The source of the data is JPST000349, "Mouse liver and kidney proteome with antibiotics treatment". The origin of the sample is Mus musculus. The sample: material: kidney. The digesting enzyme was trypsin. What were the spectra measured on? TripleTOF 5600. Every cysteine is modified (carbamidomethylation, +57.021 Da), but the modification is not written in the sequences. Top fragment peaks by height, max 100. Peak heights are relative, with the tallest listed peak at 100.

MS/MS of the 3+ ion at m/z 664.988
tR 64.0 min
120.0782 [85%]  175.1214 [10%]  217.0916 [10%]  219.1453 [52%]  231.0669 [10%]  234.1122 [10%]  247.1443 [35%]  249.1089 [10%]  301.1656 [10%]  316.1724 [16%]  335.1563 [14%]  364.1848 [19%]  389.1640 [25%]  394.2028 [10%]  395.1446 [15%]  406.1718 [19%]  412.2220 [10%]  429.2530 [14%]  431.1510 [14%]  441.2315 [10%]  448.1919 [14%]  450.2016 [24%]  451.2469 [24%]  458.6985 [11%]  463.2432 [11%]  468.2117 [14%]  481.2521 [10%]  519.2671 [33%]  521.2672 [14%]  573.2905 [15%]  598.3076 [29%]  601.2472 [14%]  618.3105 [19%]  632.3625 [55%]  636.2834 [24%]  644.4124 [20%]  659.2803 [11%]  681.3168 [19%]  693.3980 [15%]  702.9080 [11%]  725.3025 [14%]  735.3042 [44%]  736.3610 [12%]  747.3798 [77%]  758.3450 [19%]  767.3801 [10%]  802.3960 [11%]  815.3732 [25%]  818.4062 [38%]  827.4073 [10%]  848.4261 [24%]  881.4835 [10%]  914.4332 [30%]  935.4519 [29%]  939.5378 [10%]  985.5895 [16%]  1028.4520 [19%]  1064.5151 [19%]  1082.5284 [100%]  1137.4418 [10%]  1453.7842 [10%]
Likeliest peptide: VDVHFCGVNFADILACR
Match confidence: confident, 99%
Chemical formula: C87H133N25O25S2; Calculated mass: 1991.9346 Da; Intensity explained: 32%; Cleavages seen: 9 of 16; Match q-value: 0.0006; Neutral mass: 1991.942 Da; Residues whose order the peaks leave open: V1-F5, G7-V8, L14-C16
Peak assignments: 120.0782 = imm(F) | 175.1214 = y(1) | 389.1640 = y(3)-NH3 | 519.2671 = y(4) | 598.3076 = b(5) | 618.3105 = y(11)++ | 632.3625 = y(5) | 747.3798 = y(6) | 818.4062 = y(7) | 914.4332 = b(8) | 1028.4520 = b(9)